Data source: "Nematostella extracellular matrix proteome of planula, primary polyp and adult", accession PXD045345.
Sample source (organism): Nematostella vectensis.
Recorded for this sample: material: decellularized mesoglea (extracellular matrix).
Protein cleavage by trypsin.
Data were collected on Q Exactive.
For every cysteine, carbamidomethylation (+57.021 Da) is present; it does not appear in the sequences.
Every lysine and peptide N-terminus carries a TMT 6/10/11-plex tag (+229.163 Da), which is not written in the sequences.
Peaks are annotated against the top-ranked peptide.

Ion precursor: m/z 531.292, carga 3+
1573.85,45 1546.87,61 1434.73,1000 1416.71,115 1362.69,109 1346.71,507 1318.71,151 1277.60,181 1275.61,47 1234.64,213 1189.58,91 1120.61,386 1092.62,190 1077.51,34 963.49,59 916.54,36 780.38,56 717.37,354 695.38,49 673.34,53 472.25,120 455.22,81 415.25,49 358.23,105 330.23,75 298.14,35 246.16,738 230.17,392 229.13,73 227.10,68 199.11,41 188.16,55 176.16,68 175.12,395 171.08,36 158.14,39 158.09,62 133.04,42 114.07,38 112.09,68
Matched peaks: 112.09 Imm-R-NH3, 133.04 Imm-C(cam), 158.09 y1-NH3, 175.12 y1, 199.11 internal-PE-CO, 227.10 internal-PE, 229.13 y2-NH3, 230.17 cleaved tag, 246.16 y2, 298.14 internal-PEA, 330.23 a1, 358.23 b1, 415.25 b2, 455.22 y4-NH3, 472.25 y4, 916.54 y6, 1092.62 a6, 1120.61 b6, 1234.64 y9, 1318.71 a8, 1346.71 b8
Candidates, best first:
  QGTCSKPEAR (confidence 99%)
PTMs: only the fixed ones
Matched intensity: 61%
Bond coverage: 6 of 9
Taxon: Nematostella vectensis